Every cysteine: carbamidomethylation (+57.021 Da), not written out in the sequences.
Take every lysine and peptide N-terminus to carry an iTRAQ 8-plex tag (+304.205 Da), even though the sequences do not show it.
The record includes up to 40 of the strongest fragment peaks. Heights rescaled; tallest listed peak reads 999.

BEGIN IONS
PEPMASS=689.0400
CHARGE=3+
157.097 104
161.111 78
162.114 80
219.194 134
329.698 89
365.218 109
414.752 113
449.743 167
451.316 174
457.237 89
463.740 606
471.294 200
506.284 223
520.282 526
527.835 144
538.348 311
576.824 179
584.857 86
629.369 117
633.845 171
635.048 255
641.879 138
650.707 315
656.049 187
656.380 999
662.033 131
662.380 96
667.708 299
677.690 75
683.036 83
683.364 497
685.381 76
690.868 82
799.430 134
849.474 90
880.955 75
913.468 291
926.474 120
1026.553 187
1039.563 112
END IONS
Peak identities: 451.316 (y1), 538.348 (y2), 685.381 (y3), 799.430 (y4), 913.468 (y5), 457.237 (y5++), 1026.553 (y6), 926.474 (b5), 463.740 (b5++), 1039.563 (b6), 520.282 (b6++), 576.824 (b7++), 633.845 (b8++), 690.868 (b9++), 849.474 (y5-CH4SO), 329.698 (b3-H3PO4++), 365.218 (b4-H3PO4++), 414.752 (b5-H3PO4++), 471.294 (b6-H3PO4++), 527.835 (b7-H3PO4++), 584.857 (b8-H3PO4++), 641.879 (b9-H3PO4++), 656.380 (precursor-H3PO4+++), 667.708 (precursor-CH4SO+++), 683.036 (precursor-H2O+++), 683.364 (precursor-NH3+++)
First choice: RQS[Phospho]AVIINNM[Oxidation]SK
Confidence: confident
Modified residues: phosphorylation on S3 and oxidation on M10
Chemical formula: C70[13C]14H150N25[15N]2O28PS
Share of listed intensity explained: 74%
Order not shown by the fragments: R1-V5

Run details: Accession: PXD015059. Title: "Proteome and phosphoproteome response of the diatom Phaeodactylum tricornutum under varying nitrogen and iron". The specimen is from Phaeodactylum tricornutum. Sample conditions: material: cells; fraction: fraction 2. Spectra from LTQ Orbitrap Velos.